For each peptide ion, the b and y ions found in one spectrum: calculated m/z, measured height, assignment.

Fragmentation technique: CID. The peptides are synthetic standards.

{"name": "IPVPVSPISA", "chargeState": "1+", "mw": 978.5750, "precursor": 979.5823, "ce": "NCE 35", "mzs": [290.17, 310.21, 387.22, 407.27, 474.26, 506.33, 593.37, 670.38, 690.42, 769.45, 803.50, 866.50, 890.53], "intensities": [1, 3, 20, 2, 13, 7, 16, 100, 2, 8, 23, 8, 17], "assignment": ["y3", "b3", "y4", "b4", "y5", "b5", "b6", "y7", "b7", "y8", "b8", "y9", "b9"]}

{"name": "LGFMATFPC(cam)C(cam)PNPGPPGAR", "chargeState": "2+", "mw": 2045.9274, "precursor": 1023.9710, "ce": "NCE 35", "mzs": [303.18, 318.18, 400.23, 449.22, 497.28, 520.26, 554.30, 621.31, 640.29, 651.36, 713.82, 764.35, 765.40, 768.37, 799.86, 862.45, 865.38, 865.43, 938.92, 967.43, 1022.48, 1182.51, 1185.49, 1279.57, 1282.54, 1396.58, 1426.64, 1493.64, 1527.68, 1550.66, 1598.72, 1647.71, 1729.76, 1801.79, 1872.82, 1876.83], "intensities": [1, 1, 1, 1, 5, 2, 2, 2, 2, 23, 2, 2, 1, 11, 2, 12, 3, 3, 2, 1, 1, 2, 4, 100, 2, 9, 16, 1, 9, 4, 2, 1, 1, 1, 1, 1], "assignment": ["y3", "b3", "y4", "b4", "y5", "b5", "y6", "b6", "y12²⁺", "y7", "y13²⁺", "y14²⁺", "y8", "b7", "y15²⁺", "y9", "y16²⁺", "b8", "y17²⁺", "y18²⁺", "y10", "y11", "b10", "y12", "b11", "b12", "y13", "b13", "y14", "b14", "y15", "b15", "y16", "b17", "b18", "y17"]}

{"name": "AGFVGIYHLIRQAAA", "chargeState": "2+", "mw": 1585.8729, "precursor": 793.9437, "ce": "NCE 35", "mzs": [232.13, 276.13, 360.19, 375.20, 423.22, 432.22, 440.26, 516.29, 521.79, 536.30, 545.31, 578.34, 606.85, 614.35, 629.37, 656.38, 678.38, 708.37, 713.90, 729.91, 742.46, 749.42, 758.43, 845.43, 879.52, 958.51, 1042.58, 1071.60, 1155.66, 1212.68, 1227.70, 1311.75, 1355.76, 1426.80, 1515.84], "intensities": [1, 2, 1, 1, 1, 2, 1, 12, 1, 1, 7, 1, 4, 6, 10, 4, 24, 2, 78, 3, 9, 100, 4, 7, 15, 11, 21, 13, 3, 9, 4, 1, 1, 1, 1], "assignment": ["y3", "b3", "y4", "b4", "b8²⁺", "b5", "y8²⁺", "y5", "y9²⁺", "b10²⁺", "b6", "y10²⁺", "y11²⁺", "b11²⁺", "y6", "y12²⁺", "b12²⁺", "b7", "b13²⁺", "y13²⁺", "y7", "b14²⁺", "y14²⁺", "b8", "y8", "b9", "y9", "b10", "y10", "y11", "b11", "y12", "b12", "b13", "y14"]}

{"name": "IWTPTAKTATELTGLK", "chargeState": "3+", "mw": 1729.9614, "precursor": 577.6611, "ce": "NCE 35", "mzs": [260.20, 266.18, 300.17, 317.22, 381.22, 399.73, 401.22, 416.74, 418.27, 450.25, 467.27, 485.77, 498.27, 531.31, 531.35, 536.30, 566.83, 599.32, 600.82, 617.36, 657.36, 660.39, 665.88, 670.36, 707.88, 716.41, 736.39, 761.44, 792.94, 798.45, 809.45, 832.48, 899.50, 933.53, 970.54, 1061.62, 1071.58, 1132.66, 1330.76], "intensities": [1, 1, 12, 1, 2, 3, 6, 1, 2, 1, 6, 3, 1, 5, 5, 2, 6, 1, 1, 5, 2, 3, 36, 11, 14, 100, 9, 5, 15, 4, 14, 1, 1, 4, 1, 1, 1, 1, 1], "assignment": ["y2", "y5²⁺", "b2", "y3", "y7²⁺", "b7²⁺", "b3", "y8²⁺", "y4", "b8²⁺", "y9²⁺", "b9²⁺", "b4", "y10²⁺", "y5", "b10²⁺", "y11²⁺", "b5", "b11²⁺", "y12²⁺", "b12²⁺", "y6", "y13²⁺", "b6", "b13²⁺", "y14²⁺", "b14²⁺", "y7", "b15²⁺", "b7", "y15²⁺", "y8", "b8", "y9", "b9", "y10", "b10", "y11", "y13"]}

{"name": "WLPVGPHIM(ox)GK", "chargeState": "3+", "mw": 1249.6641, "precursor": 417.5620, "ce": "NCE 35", "mzs": [147.11, 176.09, 204.13, 232.63, 300.17, 301.16, 349.69, 351.17, 394.22, 397.22, 427.73, 450.76, 464.25, 496.29, 524.28, 532.80, 552.79, 553.31, 601.31, 650.37, 698.37, 755.39, 787.42, 854.46, 951.51], "intensities": [2, 1, 1, 1, 100, 17, 3, 2, 6, 11, 6, 1, 4, 3, 7, 53, 8, 5, 2, 1, 2, 9, 1, 1, 1], "assignment": ["y1", "y3²⁺", "y2", "y4²⁺", "b2", "y5²⁺", "y6²⁺", "y3", "b7²⁺", "b3", "y8²⁺", "b8²⁺", "y4", "b4", "b9²⁺", "y10²⁺", "b10²⁺", "b5", "y5", "b6", "y6", "y7", "b7", "y8", "y9"]}

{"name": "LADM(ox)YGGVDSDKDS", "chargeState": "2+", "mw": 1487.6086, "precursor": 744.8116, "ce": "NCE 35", "mzs": [221.08, 300.16, 349.17, 383.17, 440.19, 447.19, 464.20, 551.23, 595.24, 610.25, 634.78, 652.75, 666.26, 667.28, 688.27, 692.29, 724.30, 765.33, 822.35, 823.37, 879.37, 938.39, 1025.42, 1042.43, 1140.45, 1189.47, 1268.55, 1304.49, 1375.53, 1383.57], "intensities": [1, 5, 8, 1, 1, 8, 7, 20, 2, 13, 2, 26, 37, 14, 7, 100, 3, 5, 16, 27, 41, 20, 6, 20, 15, 8, 5, 15, 2, 1], "assignment": ["y2", "b3", "y3", "y7²⁺", "y9²⁺", "b4", "y4", "y5", "y11²⁺", "b5", "b12²⁺", "y12²⁺", "y6", "b6", "y13²⁺", "b13²⁺", "b7", "y7", "y8", "b8", "y9", "b9", "b10", "y10", "b11", "y11", "b12", "y12", "y13", "b13"]}

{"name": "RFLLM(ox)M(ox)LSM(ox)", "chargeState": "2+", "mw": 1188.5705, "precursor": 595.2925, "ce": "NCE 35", "mzs": [166.05, 253.09, 265.68, 304.18, 339.19, 366.17, 412.71, 417.26, 469.25, 512.77, 513.20, 530.34, 660.24, 677.38, 773.32, 824.42, 886.41, 937.50, 1024.53, 1033.48], "intensities": [1, 47, 1, 5, 1, 10, 3, 25, 10, 52, 52, 43, 35, 34, 21, 20, 7, 100, 80, 1], "assignment": ["y1", "y2", "b4²⁺", "b2", "b5²⁺", "y3", "b6²⁺", "b3", "b7²⁺", "b8²⁺", "y4", "b4", "y5", "b5", "y6", "b6", "y7", "b7", "b8", "y8"]}

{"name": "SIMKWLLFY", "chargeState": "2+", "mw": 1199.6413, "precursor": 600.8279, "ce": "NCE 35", "mzs": [182.08, 201.12, 329.15, 332.16, 380.21, 435.25, 442.23, 460.26, 500.77, 510.29, 555.32, 557.31, 646.34, 741.40, 759.42, 869.49, 872.51, 1000.53, 1019.57], "intensities": [9, 14, 37, 20, 1, 3, 28, 17, 9, 51, 100, 13, 1, 5, 20, 10, 61, 30, 38], "assignment": ["y1", "b2", "y2", "b3", "b6²⁺", "y6²⁺", "y3", "b4", "y7²⁺", "b8²⁺", "y4", "y8²⁺", "b5", "y5", "b6", "y6", "b7", "y7", "b8"]}

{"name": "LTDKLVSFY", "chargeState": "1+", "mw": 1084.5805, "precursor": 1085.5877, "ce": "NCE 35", "mzs": [329.15, 330.17, 416.18, 458.26, 515.25, 571.34, 628.33, 670.41, 756.43, 757.45, 871.46, 904.51, 972.50], "intensities": [1, 1, 1, 8, 1, 19, 1, 62, 8, 28, 4, 100, 1], "assignment": ["y2", "b3", "y3", "b4", "y4", "b5", "y5", "b6", "y6", "b7", "y7", "b8", "y8"]}

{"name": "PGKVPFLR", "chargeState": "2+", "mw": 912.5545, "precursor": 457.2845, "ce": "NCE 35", "mzs": [155.08, 175.12, 240.15, 266.67, 283.18, 288.20, 316.20, 370.23, 380.25, 382.24, 408.76, 435.27, 479.30, 532.32, 626.37, 631.39, 739.45, 759.49, 816.51], "intensities": [1, 4, 1, 1, 21, 1, 1, 1, 11, 53, 12, 10, 1, 100, 1, 30, 3, 9, 6], "assignment": ["b2", "y1", "b5²⁺", "y4²⁺", "b3", "y2", "y5²⁺", "b7²⁺", "y6²⁺", "b4", "y7²⁺", "y3", "b5", "y4", "b6", "y5", "b7", "y6", "y7"]}